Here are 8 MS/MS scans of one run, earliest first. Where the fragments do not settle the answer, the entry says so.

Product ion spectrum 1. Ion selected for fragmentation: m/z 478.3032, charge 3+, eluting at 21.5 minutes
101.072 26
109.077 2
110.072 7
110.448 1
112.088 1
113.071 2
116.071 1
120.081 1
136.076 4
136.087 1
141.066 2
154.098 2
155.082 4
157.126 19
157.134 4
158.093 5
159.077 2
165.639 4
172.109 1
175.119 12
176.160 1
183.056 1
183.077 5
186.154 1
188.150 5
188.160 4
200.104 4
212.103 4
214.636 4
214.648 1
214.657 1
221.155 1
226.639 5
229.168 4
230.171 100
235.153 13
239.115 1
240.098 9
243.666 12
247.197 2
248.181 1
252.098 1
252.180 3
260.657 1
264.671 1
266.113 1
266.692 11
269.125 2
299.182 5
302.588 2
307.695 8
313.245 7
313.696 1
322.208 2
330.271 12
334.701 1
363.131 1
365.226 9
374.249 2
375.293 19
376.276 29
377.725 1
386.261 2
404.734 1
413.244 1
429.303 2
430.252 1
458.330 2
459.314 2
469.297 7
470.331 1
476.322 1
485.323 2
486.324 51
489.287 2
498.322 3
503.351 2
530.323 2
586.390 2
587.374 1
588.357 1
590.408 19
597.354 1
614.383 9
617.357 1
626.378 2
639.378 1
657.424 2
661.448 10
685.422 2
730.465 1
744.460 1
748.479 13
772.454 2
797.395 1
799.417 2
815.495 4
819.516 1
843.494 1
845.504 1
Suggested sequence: K(+229.16)QQASAITK(+229.16)
Match confidence: moderate
Identified fragments: [(101.072, "immonium Q"), (230.171, "cleaved tag"), (235.153, "b(2)-NH3^2+"), (243.666, "b(2)^2+"), (299.182, "b(3)-NH3^2+"), (307.695, "b(3)^2+"), (330.271, "a(1)"), (334.701, "b(4)-NH3^2+"), (376.276, "y(1)"), (377.725, "b(5)-H2O^2+"), (413.244, "b(6)-H2O^2+"), (458.330, "a(2)"), (459.314, "y(2)-H2O"), (469.297, "b(2)-NH3"), (486.324, "b(2)"), (586.390, "a(3)"), (590.408, "y(3)"), (597.354, "b(3)-NH3"), (614.383, "b(3)"), (657.424, "a(4)"), (661.448, "y(4)"), (685.422, "b(4)"), (730.465, "y(5)-H2O"), (744.460, "a(5)"), (748.479, "y(5)"), (772.454, "b(5)"), (815.495, "a(6)"), (819.516, "y(6)"), (843.494, "b(6)")]

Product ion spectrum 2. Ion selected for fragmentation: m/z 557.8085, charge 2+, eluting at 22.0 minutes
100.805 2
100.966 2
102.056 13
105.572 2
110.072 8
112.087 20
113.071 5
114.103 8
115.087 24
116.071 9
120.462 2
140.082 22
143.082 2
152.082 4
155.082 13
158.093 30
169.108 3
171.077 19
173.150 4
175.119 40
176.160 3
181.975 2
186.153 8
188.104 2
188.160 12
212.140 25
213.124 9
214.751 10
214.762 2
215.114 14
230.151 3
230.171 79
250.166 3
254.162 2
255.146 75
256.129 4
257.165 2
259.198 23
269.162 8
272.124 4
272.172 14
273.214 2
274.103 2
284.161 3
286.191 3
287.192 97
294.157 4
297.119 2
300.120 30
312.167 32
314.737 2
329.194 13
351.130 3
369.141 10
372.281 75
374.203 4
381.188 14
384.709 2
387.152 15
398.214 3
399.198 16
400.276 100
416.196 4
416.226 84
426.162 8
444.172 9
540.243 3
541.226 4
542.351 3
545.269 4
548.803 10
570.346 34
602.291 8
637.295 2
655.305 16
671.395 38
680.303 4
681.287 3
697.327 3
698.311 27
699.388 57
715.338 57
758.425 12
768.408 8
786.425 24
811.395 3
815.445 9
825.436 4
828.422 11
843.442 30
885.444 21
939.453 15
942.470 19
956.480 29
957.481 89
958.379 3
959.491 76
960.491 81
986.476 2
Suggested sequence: (+229.16)-GLP(+15.99)GESGPR
Match confidence: high
Theoretical neutral mass: 1113.5981 Da | Mass error: +3.9 ppm | Matched intensity: 65%
Identified fragments: [(102.056, "immonium E"), (112.087, "immonium R-NH3"), (143.082, "internal-P(+15.99)G-CO"), (155.082, "internal-GP"), (158.093, "y(1)-NH3"), (171.077, "internal-P(+15.99)G"), (175.119, "y(1)"), (230.171, "cleaved tag"), (254.162, "y(2)-H2O"), (255.146, "y(2)-NH3"), (259.198, "a(1)"), (272.172, "y(2)"), (274.103, "internal-GES"), (284.161, "internal-LP(+15.99)G"), (287.192, "b(1)"), (300.120, "internal-P(+15.99)GE"), (312.167, "y(3)-NH3"), (329.194, "y(3)"), (372.281, "a(2)"), (387.152, "internal-P(+15.99)GES"), (398.214, "y(4)-H2O"), (399.198, "y(4)-NH3"), (400.276, "b(2)"), (416.226, "y(4)"), (444.172, "internal-P(+15.99)GESG"), (541.226, "internal-P(+15.99)GESGP"), (542.351, "a(4)"), (545.269, "y(5)"), (548.803, "prec-H2O^2+"), (570.346, "b(4)"), (602.291, "y(6)"), (671.395, "a(5)"), (697.327, "y(7)-H2O"), (698.311, "y(7)-NH3"), (699.388, "b(5)"), (715.338, "y(7)"), (758.425, "a(6)"), (768.408, "b(6)-H2O"), (786.425, "b(6)"), (811.395, "y(8)-NH3"), (815.445, "a(7)"), (825.436, "b(7)-H2O"), (828.422, "y(8)"), (843.442, "b(7)")]

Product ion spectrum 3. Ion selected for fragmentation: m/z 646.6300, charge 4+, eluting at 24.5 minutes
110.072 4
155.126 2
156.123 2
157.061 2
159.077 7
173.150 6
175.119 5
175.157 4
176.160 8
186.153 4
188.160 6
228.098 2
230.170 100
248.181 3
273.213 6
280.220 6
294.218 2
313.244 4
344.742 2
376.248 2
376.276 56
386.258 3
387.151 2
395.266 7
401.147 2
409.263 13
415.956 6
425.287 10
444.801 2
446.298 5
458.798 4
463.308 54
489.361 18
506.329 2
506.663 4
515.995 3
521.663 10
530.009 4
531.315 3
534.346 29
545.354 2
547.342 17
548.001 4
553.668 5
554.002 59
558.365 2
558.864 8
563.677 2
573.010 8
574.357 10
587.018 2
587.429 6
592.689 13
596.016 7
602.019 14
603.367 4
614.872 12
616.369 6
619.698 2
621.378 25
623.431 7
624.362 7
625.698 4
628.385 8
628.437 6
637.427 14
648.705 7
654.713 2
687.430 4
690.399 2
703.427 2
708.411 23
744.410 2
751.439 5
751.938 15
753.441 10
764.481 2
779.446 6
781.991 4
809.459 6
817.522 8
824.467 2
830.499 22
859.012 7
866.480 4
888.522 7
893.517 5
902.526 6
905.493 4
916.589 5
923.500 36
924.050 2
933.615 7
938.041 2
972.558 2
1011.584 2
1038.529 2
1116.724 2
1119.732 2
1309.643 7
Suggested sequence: (+229.16)-K(+229.16)TEVK(+229.16)PSSN(+0.98)GSASSASK(+229.16) with an M+1 precursor
Match confidence: high
Theoretical neutral mass: 2581.4734 Da | Matched intensity: 63%
Identified fragments: [(159.077, "internal-SA"), (230.170, "cleaved tag"), (294.218, "b(1)^2+"), (344.742, "b(2)^2+"), (376.276, "y(1)"), (387.151, "internal-PSSN(+0.98)"), (409.263, "b(3)^2+"), (425.287, "b(5)^3+"), (458.798, "b(4)^2+"), (463.308, "y(2)"), (534.346, "y(3)"), (554.002, "b(9)^3+"), (573.010, "b(10)^3+"), (587.429, "b(1)"), (602.019, "b(11)^3+"), (603.367, "y(4)-H2O"), (621.378, "y(4)"), (625.698, "b(12)^3+"), (637.427, "b(5)^2+"), (654.713, "b(13)^3+"), (690.399, "y(5)-H2O"), (708.411, "y(5)"), (779.446, "y(6)"), (817.522, "b(3)"), (830.499, "b(9)^2+"), (859.012, "b(10)^2+"), (866.480, "y(7)"), (893.517, "b(11)-H2O^2+"), (902.526, "b(11)^2+"), (905.493, "y(8)-H2O"), (916.589, "b(4)"), (923.500, "y(8)"), (938.041, "b(12)^2+"), (972.558, "b(13)-H2O^2+"), (1038.529, "y(9)"), (1309.643, "y(12)")]

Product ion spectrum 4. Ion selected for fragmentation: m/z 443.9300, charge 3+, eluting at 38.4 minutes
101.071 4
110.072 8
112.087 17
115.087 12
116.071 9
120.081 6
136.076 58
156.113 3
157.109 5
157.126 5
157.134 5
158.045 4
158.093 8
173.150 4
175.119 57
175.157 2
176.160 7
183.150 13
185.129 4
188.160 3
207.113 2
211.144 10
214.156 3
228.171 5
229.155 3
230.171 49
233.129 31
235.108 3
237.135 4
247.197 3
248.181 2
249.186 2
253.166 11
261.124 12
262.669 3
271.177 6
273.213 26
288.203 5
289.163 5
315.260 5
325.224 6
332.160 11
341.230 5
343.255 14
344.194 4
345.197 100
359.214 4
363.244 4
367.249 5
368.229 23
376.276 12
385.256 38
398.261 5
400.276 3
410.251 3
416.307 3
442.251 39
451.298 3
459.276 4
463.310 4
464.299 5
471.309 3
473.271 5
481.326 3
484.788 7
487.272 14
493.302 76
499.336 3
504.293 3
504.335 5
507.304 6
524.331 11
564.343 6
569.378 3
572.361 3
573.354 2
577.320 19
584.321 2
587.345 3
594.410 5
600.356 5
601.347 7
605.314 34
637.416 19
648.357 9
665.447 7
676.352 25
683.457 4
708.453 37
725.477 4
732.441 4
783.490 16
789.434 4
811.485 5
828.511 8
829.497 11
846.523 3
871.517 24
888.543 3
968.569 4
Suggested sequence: (+229.16)-DPYALRPLR
Match confidence: high
Theoretical neutral mass: 1328.7768 Da | Mass error: -6.4 ppm | Matched intensity: 71%
Identified fragments: [(112.087, "immonium R-NH3"), (136.076, "immonium Y"), (157.109, "y(1)-H2O"), (157.134, "internal-AL-CO"), (158.093, "y(1)-NH3"), (175.119, "y(1)"), (183.150, "internal-PL-CO"), (185.129, "internal-AL"), (207.113, "internal-YA-CO"), (211.144, "internal-PL"), (230.171, "cleaved tag"), (233.129, "internal-PY-CO"), (235.108, "internal-YA"), (261.124, "internal-PY"), (262.669, "y(4)-NH3^2+"), (288.203, "y(2)"), (332.160, "internal-PYA"), (341.230, "internal-ALR"), (345.197, "b(1)"), (363.244, "y(6)^2+"), (367.249, "y(3)-H2O"), (368.229, "y(3)-NH3"), (385.256, "y(3)"), (442.251, "b(2)"), (473.271, "b(6)^2+"), (484.788, "y(8)-NH3^2+"), (493.302, "y(8)^2+"), (504.293, "internal-YALR"), (524.331, "y(4)-NH3"), (577.320, "a(3)"), (601.347, "internal-PYALR"), (605.314, "b(3)"), (637.416, "y(5)-NH3"), (648.357, "a(4)"), (676.352, "b(4)"), (708.453, "y(6)-NH3"), (725.477, "y(6)"), (789.434, "b(5)"), (871.517, "y(7)-NH3"), (888.543, "y(7)"), (968.569, "y(8)-NH3")]

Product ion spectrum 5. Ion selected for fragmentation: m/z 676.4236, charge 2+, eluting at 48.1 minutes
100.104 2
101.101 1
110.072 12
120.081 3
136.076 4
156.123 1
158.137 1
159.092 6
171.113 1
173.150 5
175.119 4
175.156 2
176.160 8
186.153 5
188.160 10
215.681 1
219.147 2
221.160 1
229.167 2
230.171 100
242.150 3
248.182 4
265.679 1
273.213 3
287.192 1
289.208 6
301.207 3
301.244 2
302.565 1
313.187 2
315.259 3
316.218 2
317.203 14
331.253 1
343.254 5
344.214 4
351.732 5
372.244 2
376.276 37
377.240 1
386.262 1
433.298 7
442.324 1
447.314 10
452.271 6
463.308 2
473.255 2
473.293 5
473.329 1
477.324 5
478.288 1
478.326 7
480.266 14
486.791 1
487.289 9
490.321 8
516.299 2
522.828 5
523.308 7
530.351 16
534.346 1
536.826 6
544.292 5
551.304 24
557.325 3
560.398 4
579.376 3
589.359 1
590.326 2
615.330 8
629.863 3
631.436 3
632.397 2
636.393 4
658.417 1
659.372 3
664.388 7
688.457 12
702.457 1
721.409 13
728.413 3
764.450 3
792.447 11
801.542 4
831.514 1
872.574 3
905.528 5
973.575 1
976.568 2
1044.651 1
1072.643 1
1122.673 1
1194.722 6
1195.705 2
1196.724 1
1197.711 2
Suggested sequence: (+229.16)-SYAIGALAK(+229.16)
Match confidence: very high
Theoretical neutral mass: 1350.8277 Da | Mass error: +3.7 ppm | Matched intensity: 56% | Specificity: one end was not made by the enzyme
Identified fragments: [(136.076, "immonium Y"), (230.171, "cleaved tag"), (242.150, "internal-AIG"), (289.208, "a(1)"), (313.187, "internal-AIGA"), (316.218, "y(4)^2+"), (317.203, "b(1)"), (376.276, "y(1)"), (447.314, "y(2)"), (452.271, "a(2)"), (480.266, "b(2)"), (523.308, "a(3)"), (551.304, "b(3)"), (560.398, "y(3)"), (631.436, "y(4)"), (636.393, "a(4)"), (664.388, "b(4)"), (688.457, "y(5)"), (721.409, "b(5)"), (764.450, "a(6)"), (792.447, "b(6)"), (801.542, "y(6)"), (872.574, "y(7)"), (905.528, "b(7)"), (976.568, "b(8)")]

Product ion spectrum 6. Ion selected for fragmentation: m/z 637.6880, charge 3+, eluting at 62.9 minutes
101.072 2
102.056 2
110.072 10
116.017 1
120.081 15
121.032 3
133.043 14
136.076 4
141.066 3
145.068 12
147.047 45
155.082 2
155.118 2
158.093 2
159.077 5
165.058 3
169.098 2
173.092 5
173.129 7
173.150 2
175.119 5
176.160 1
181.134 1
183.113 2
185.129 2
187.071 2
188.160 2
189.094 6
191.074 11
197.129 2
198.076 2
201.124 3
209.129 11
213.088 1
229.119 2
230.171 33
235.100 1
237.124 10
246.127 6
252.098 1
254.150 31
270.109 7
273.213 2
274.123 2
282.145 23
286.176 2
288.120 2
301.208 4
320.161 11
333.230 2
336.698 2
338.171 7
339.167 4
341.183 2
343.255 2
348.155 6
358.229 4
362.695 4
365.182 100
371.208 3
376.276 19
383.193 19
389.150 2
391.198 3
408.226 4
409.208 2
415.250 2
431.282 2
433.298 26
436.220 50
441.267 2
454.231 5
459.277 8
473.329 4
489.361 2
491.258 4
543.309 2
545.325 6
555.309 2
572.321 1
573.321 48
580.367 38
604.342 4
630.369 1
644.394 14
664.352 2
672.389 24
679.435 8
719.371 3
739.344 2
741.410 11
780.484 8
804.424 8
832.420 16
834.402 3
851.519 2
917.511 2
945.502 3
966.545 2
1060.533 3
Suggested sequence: (+229.16)-AGTNVC(+57.02)LDATVFGK(+229.16)
Match confidence: very high
Theoretical neutral mass: 1910.0337 Da | Mass error: +4.4 ppm | Matched intensity: 39%
Identified fragments: [(120.081, "immonium F"), (133.043, "immonium C(cam)"), (230.171, "cleaved tag"), (270.109, "internal-DAT-H2O"), (273.213, "a(1)"), (288.120, "internal-DAT"), (301.208, "b(1)"), (358.229, "b(2)"), (376.276, "y(1)"), (389.150, "internal-C(+57.02)LD"), (431.282, "a(3)"), (433.298, "y(2)"), (441.267, "b(3)-H2O"), (459.277, "b(3)"), (545.325, "a(4)"), (555.309, "b(4)-H2O"), (573.321, "b(4)"), (580.367, "y(3)"), (644.394, "a(5)"), (672.389, "b(5)"), (679.435, "y(4)"), (780.484, "y(5)"), (804.424, "a(6)"), (832.420, "b(6)"), (851.519, "y(6)"), (917.511, "a(7)"), (945.502, "b(7)"), (966.545, "y(7)"), (1060.533, "b(8)")]

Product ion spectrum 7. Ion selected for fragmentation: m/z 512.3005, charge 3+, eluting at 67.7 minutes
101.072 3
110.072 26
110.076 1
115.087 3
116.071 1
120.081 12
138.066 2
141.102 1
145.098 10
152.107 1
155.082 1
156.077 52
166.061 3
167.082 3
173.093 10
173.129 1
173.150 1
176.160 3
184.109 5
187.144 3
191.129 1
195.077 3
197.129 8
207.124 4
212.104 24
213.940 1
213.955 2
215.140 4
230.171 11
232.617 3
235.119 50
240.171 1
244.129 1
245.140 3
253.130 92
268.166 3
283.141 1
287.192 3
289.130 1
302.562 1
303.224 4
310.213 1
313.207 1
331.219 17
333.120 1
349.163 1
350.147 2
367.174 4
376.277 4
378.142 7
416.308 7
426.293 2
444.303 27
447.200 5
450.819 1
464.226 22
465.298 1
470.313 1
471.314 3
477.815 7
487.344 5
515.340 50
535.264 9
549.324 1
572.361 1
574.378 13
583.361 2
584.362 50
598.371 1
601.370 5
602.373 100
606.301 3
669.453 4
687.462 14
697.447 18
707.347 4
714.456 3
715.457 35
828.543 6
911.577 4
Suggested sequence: (+229.16)-TIASLLTAAPNPH
Match confidence: very high
Theoretical neutral mass: 1533.8718 Da | Mass error: +5.1 ppm | Matched intensity: 87% | Specificity: one end was not made by the enzyme
Identified fragments: [(110.072, "immonium H"), (138.066, "y(1)-H2O"), (145.098, "internal-TA-CO"), (155.082, "internal-TA-H2O"), (156.077, "y(1)"), (173.093, "internal-TA"), (184.109, "internal-PN-CO"), (187.144, "internal-LT-CO"), (197.129, "internal-LT-H2O"), (212.104, "internal-PN"), (215.140, "internal-LT"), (230.171, "cleaved tag"), (232.617, "y(4)^2+"), (235.119, "y(2)-H2O"), (244.129, "internal-TAA"), (253.130, "y(2)"), (283.141, "internal-APN"), (303.224, "a(1)"), (331.219, "b(1)"), (349.163, "y(3)-H2O"), (350.147, "y(3)-NH3"), (367.174, "y(3)"), (416.308, "a(2)"), (426.293, "b(2)-H2O"), (444.303, "b(2)"), (447.200, "y(4)-NH3"), (464.226, "y(4)"), (487.344, "a(3)"), (515.340, "b(3)"), (535.264, "y(5)"), (574.378, "a(4)"), (584.362, "b(4)-H2O"), (602.373, "b(4)"), (606.301, "y(6)"), (687.462, "a(5)"), (697.447, "b(5)-H2O"), (707.347, "y(7)"), (715.457, "b(5)"), (828.543, "b(6)"), (911.577, "b(7)-H2O")]

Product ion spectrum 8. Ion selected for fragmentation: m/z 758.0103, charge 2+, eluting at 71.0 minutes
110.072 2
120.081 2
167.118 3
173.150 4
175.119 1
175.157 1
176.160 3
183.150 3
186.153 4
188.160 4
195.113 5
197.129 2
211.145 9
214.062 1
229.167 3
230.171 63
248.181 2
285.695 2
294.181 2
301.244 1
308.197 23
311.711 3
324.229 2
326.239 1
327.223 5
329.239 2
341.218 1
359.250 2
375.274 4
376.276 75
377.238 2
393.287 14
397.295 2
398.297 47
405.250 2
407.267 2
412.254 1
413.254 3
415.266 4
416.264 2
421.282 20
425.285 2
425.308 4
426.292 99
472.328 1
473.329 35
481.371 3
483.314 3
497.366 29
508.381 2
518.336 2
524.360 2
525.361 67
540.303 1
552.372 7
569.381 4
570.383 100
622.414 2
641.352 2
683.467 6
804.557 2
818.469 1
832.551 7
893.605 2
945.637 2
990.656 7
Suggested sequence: (+229.16)-PVVPPLIPPK(+229.16)
Match confidence: very high
Theoretical neutral mass: 1514.0002 Da | Mass error: +3.9 ppm | Matched intensity: 87%
Identified fragments: [(167.118, "internal-PP-CO"), (183.150, "internal-PL-CO"), (195.113, "internal-PP"), (197.129, "internal-VP"), (211.145, "internal-PL"), (230.171, "cleaved tag"), (294.181, "internal-VPP"), (308.197, "internal-PPL"), (324.229, "internal-PLI"), (327.223, "b(1)"), (359.250, "y(1)-NH3"), (376.276, "y(1)"), (398.297, "a(2)"), (407.267, "internal-VPPL"), (421.282, "internal-PPLI"), (426.292, "b(2)"), (473.329, "y(2)"), (497.366, "a(3)"), (518.336, "internal-PPLIP"), (525.361, "b(3)"), (552.372, "y(3)-H2O"), (570.383, "y(3)"), (622.414, "b(4)"), (683.467, "y(4)"), (804.557, "a(6)"), (832.551, "b(6)"), (893.605, "y(6)"), (945.637, "b(7)"), (990.656, "y(7)")]

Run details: The material is from Mus musculus. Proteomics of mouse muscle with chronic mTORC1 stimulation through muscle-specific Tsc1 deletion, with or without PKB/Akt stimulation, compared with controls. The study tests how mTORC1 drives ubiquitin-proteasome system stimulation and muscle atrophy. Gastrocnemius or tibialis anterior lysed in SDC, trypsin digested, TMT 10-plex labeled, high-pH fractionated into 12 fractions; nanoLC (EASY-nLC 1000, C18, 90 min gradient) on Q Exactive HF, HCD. Recorded for this sample: material: skeletal muscle. Enzyme: trypsin. Acquisition was done on Q Exactive HF.